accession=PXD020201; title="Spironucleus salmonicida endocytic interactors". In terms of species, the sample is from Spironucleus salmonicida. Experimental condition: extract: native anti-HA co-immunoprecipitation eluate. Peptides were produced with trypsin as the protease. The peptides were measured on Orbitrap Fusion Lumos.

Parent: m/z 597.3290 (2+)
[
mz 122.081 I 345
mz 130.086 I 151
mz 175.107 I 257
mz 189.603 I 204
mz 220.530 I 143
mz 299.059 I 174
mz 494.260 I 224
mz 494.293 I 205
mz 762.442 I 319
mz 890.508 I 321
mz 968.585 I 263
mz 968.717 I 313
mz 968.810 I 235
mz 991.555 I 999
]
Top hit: TTTGANVFAALK (90%)
PTMs: none | Formula: C53H88N14O17 | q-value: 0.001 | Protein match: Ribosomal protein L5 (SS50377_19211, V6LLC9) | Residues the ladder does not order: G4-A5, N6-K12
Fragment ions:
- 762.442: y_7
- 890.508: y_9
- 991.555: y_10
- 130.086: y_1-NH3
- 175.107: a_2